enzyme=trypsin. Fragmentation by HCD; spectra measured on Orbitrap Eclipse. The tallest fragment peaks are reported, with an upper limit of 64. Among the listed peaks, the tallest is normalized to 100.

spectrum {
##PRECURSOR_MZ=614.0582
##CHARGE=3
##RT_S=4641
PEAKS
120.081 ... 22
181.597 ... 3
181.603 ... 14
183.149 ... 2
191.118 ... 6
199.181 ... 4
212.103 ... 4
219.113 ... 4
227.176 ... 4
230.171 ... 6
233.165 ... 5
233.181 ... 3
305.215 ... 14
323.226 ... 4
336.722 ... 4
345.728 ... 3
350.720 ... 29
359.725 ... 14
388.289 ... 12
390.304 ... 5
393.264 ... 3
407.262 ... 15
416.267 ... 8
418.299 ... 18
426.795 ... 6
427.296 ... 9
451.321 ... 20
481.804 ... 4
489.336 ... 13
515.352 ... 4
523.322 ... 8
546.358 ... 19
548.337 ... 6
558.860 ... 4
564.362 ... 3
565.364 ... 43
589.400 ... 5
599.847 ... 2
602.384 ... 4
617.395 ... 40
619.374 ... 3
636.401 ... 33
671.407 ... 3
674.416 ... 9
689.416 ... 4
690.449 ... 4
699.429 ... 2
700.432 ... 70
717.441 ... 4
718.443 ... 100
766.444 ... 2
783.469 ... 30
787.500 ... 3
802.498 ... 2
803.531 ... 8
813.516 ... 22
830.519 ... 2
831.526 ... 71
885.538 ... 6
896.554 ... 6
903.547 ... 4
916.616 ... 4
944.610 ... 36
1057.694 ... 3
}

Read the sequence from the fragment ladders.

The uncharged mass of the precursor at m/z 614.0582 (3+) is 1839.153 Da.

y fragments, read from the C-terminus, starting with one water and one proton (19.018):
y1 451.321: +432.303 = K(+304.21)
y2 565.364: +114.043 = N
y3 636.401: +71.037 = A
y4 783.469: +147.068 = F
y5 896.554: +113.085 = L/I
Last y ion to MH+: 943.61 = residues not identified by this step

b ions read from the N-terminal end; the starting point is a proton (1.007):
b1 418.299: +417.292 = L/I with the terminal +304.21
b2 489.336: +71.037 = A
b3 546.358: +57.022 = G
b4 617.395: +71.037 = A
b5 718.443: +101.048 = T
b6 831.526: +113.083 = L/I
b7 944.610: +113.084 = L/I
b8 1057.694: +113.084 = L/I

The assignment is [TMTpro]-LAGATLLIFANK[TMTpro], and calculation gives its mass as 1839.148 Da. Note that the steps do not separate L from I.

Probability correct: 0.99
Peak labels: {"b5": 718.443, "b6": 831.526, "b5-H2O": 700.432, "y2": 565.364, "b4": 617.395, "b7": 944.610, "y3": 636.401, "y4": 783.469, "Imm-F": 120.081, "b6-H2O": 813.516, "y1": 451.321, "b3": 546.358, "b1": 418.299, "intact tag": 305.215, "b2": 489.336, "a6": 803.531, "y5": 896.554, "internal-FA-CO": 191.118, "y2-NH3": 548.337, "a4": 589.400, "a1": 390.304, "internal-LL": 227.176, "internal-FA": 219.113, "a5": 690.449, "a7": 916.616, "internal-LL-CO": 199.181, "b8": 1057.694, "y3-NH3": 619.374, "y4-NH3": 766.444}